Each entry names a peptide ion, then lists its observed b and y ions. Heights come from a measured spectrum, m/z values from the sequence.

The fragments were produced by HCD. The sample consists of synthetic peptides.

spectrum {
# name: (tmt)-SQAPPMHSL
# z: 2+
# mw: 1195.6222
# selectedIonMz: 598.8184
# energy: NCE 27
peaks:
110.07	40 imm(H)
219.13	5 y2
317.20	2 b1
356.19	40 y3
445.26	7 b2
487.23	1 y4
489.76	100 b7++
516.30	43 b3
533.27	79 b8++
584.29	5 y5
613.35	9 b4
681.34	17 y6
710.40	1 b5
752.38	2 y7
841.44	75 b6
978.50	2 b7
}

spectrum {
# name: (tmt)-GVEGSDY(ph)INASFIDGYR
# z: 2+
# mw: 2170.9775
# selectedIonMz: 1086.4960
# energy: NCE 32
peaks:
175.12	17 y1
287.19	11 b1
338.18	2 y2
386.26	17 b2
395.20	100 y3
510.23	8 y4
515.30	25 b3
572.32	6 b4
623.31	4 y5
659.36	5 b5
770.38	4 y6
774.38	24 b6
857.42	5 y7
928.45	3 y8
1017.41	7 b7
1130.50	11 b8
1155.58	2 y10
1244.54	6 b9
1315.58	4 b10
1398.61	9 y11
1402.61	1 b11
1513.64	2 y12
1549.68	1 b12
1657.69	6 y14
1662.76	2 b13
1777.79	10 b14
1786.73	1 y15
1997.87	1 b16
}

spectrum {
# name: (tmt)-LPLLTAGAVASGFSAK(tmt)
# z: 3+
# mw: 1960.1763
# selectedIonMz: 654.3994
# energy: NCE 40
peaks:
343.25	49 b1
376.28	84 y1
440.31	6 b2
447.31	57 y2
534.34	80 y3
553.39	63 b3
666.48	100 b4
681.41	40 y4
738.43	55 y5
767.52	35 b5
825.47	52 y6
838.56	10 b6
895.58	52 b7
896.50	39 y7
966.62	67 b8
995.57	5 y8
1065.69	7 b9
1136.72	5 b10
}

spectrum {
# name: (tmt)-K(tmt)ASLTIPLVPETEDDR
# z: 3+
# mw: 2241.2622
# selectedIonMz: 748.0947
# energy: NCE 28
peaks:
175.12	7 y1
290.15	12 y2
373.25	3 b3++
405.17	1 y3
429.79	6 b4++
431.18	9 y7++
480.32	35 b5++
480.72	2 y8++
536.86	100 b6++
585.39	4 b7++
585.79	13 y10++
635.26	4 y5
641.93	28 b8++
642.33	1 y11++
691.46	29 b9++
749.39	3 y13++
764.31	1 y6
861.36	35 y7
959.63	4 b5
960.43	5 y8
977.07	2 b14++
1072.71	11 b6
1073.51	2 y9
1170.56	27 y10
1381.92	2 b9
}

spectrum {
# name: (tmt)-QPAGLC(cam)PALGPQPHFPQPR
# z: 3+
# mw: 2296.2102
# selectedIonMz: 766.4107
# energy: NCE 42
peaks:
120.08	5 imm(F)
175.12	13 y1
272.17	20 y2
358.23	100 b1
391.21	8 y6++
400.23	4 y3
439.74	4 y7++
455.28	6 b2
497.28	60 y4
526.32	25 b3
580.80	1 y10++
583.34	84 b4
637.34	3 y11++
644.35	29 y5
696.42	62 b5
781.41	9 y6
856.45	39 b6
878.46	41 y7
953.51	2 b7
1006.52	2 y8
1024.54	8 b8
1103.57	10 y9
1137.63	2 b9
1160.60	16 y10
1194.65	1 b10
1273.68	4 y11
1344.72	1 y12
1441.77	4 y13
}